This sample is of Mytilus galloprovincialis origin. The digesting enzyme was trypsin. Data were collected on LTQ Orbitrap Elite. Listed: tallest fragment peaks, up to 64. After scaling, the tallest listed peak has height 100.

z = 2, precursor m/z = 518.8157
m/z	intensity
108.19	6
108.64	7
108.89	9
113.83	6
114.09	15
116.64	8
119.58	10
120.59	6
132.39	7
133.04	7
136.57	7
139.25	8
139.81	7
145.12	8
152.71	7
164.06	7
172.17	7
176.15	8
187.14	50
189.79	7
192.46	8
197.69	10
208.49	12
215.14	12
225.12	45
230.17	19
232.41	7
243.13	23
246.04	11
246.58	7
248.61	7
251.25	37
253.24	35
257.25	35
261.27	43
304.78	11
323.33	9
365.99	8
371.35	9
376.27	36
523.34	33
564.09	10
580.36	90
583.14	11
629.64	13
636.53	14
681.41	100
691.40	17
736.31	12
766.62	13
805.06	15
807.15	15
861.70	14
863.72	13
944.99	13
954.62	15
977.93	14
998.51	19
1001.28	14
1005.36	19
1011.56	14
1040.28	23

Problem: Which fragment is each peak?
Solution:
114.09 a(1)
215.14 a(2)
225.12 b(2)-H2O
230.17 cleaved tag
243.13 b(2)
376.27 y(1)
523.34 y(2)
580.36 y(3)
681.41 y(4)

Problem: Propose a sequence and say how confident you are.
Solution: (ac)-VTITGFK(tmt)
Probability correct: 0.99

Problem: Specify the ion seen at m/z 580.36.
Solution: That's y(3) at m/z 580.36, in other words the last 3 residues (GFK), charge 1+.